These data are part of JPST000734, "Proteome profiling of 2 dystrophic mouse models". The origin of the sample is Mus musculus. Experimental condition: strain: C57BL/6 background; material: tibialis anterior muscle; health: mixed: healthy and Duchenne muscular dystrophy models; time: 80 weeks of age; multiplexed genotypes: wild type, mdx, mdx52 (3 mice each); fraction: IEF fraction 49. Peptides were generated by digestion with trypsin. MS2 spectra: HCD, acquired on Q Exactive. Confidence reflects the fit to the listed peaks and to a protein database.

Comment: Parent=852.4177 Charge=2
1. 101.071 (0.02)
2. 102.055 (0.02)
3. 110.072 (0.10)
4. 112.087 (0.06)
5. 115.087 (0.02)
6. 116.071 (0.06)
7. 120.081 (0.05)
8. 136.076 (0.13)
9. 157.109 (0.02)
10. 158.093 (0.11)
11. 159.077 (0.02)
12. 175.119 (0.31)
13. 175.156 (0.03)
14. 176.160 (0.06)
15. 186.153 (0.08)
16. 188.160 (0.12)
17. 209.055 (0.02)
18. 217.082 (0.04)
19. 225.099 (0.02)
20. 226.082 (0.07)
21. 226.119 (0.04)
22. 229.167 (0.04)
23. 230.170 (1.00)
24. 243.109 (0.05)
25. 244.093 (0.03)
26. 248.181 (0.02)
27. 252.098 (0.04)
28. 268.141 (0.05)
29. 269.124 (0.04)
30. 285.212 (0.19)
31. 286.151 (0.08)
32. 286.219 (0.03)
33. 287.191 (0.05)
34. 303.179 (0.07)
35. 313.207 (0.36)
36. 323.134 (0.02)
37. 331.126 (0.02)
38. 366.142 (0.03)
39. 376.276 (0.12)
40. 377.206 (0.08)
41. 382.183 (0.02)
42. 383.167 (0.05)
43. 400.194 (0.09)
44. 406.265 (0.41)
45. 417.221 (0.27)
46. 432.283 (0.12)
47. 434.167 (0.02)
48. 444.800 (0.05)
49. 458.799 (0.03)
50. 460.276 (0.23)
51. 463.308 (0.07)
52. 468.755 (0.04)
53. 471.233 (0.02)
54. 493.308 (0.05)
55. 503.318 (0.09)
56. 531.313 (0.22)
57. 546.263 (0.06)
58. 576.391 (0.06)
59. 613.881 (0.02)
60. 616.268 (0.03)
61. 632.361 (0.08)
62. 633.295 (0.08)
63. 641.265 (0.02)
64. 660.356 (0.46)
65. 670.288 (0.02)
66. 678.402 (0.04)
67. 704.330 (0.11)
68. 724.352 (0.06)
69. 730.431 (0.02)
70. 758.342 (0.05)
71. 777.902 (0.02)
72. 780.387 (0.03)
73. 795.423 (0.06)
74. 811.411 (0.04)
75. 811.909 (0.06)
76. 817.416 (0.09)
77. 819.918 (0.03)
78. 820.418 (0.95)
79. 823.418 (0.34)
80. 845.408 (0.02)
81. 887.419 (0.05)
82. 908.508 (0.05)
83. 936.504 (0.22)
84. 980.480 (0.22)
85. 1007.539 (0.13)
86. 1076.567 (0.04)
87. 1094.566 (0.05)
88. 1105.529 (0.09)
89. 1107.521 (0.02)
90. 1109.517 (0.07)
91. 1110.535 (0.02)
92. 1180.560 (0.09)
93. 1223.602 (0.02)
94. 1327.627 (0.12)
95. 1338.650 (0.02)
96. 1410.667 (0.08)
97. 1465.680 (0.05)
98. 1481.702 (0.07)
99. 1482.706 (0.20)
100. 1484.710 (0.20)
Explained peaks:
230.170 → cleaved tag
820.418 → precursor-CH4SO^2
660.356 → b4-CH4SO
823.418 → b5-CH4SO
175.119 → y1
417.221 → y3
460.276 → b2-CH4SO
936.504 → b6-CH4SO
980.480 → y8
531.313 → b3-CH4SO
136.076 → imm(Y)
1007.539 → b7-CH4SO
1327.627 → y11
704.330 → y6
158.093 → y1-NH3
817.416 → y7
400.194 → y3-NH3
1180.560 → y10
633.295 → y5
377.206 → b1
286.151 → y2-NH3
1109.517 → y9
303.179 → y2
112.087 → imm(R-NH3)
546.263 → y4
724.352 → b4
120.081 → imm(F)
1094.566 → b8-CH4SO
887.419 → b5
616.268 → y5-NH3
102.055 → imm(E)
157.109 → y1-H2O
331.126 → int SEN
101.071 → imm(Q)
Peptide matches:
#1 [TMT6plex]-M[Oxidation]FAEYLASENQR [high]
Chemical formula: C71[13C]4H115N18[15N]O24S
Calculated mass: 1702.8188 Da
Precursor error: +1.2 ppm
Matched intensity: 59%
Residues the ladder does not order: none